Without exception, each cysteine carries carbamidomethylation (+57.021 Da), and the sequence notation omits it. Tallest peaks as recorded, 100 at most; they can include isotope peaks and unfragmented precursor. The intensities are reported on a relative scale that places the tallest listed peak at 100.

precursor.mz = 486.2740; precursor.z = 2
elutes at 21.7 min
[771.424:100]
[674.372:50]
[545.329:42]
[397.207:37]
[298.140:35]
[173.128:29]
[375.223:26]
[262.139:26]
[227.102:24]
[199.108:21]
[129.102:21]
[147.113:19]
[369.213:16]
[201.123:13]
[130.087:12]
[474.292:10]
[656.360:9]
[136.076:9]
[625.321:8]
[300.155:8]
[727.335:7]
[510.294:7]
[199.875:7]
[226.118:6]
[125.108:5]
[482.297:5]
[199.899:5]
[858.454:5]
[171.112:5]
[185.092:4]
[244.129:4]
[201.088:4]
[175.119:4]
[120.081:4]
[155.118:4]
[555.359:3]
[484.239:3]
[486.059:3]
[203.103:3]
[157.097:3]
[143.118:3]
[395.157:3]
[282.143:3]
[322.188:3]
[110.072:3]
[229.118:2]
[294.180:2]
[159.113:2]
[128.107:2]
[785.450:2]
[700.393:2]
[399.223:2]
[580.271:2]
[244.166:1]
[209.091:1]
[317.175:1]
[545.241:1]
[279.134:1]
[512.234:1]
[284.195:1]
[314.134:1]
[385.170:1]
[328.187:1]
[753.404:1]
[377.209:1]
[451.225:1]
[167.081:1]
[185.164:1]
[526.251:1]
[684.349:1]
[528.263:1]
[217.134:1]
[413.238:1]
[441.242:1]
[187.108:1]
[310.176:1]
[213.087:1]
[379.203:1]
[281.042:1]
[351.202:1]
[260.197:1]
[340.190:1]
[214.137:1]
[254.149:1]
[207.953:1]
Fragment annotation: 147.11 is y1+ +K, 262.14 is y2+ +D, 375.22 is y3+ +I, 474.29 is y4+ +V, 545.33 is y5+ +A, 674.37 is y6+ +E, 771.42 is y7+ +P, 858.45 is y8+ +S, 201.12 is b2+ +LS, 129.10 is y1-H2O+, 130.09 is y1-NH3+, 244.13 is y2-H2O+, 656.36 is y6-H2O+, 377.21 is y7-H2O++, 173.13 is a2+, 143.12 is AV-CO internal, 157.10 is SP-CO internal, 167.08 is SP-H2O internal, 171.11 is AV internal, 185.09 is SP internal, 199.11 is PE-CO internal, 201.09 is EA internal, 209.09 is PE-H2O internal, 227.10 is PE internal, 229.12 is ID internal, 282.14 is EAV-H2O internal, 284.20 is AVI internal, 298.14 is PEA internal, 300.16 is EAV internal, 314.13 is SPE internal, 328.19 is VID internal, 385.17 is SPEA internal, 397.21 is PEAV internal, 399.22 is AVID internal, 413.24 is EAVI internal, 510.29 is PEAVI internal, 625.32 is PEAVID internal
Rank 1: LSPEAVIDK
Certainty: 99%
Mods: none | Matched intensity: 81% | Cleavages seen: 8 of 8 | Source protein: Apolipophorins (LOC408961, A0A7M7SQ18) | Position in protein: 766-774 | Precursor neutral mass: 970.533 Da

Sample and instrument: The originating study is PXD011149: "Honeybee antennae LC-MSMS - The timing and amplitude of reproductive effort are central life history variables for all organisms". Sampled organism(s): Apis mellifera. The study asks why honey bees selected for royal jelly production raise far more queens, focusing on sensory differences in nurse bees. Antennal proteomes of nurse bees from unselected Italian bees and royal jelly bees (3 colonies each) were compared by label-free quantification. The protease used was trypsin. MS instrument: Q Exactive.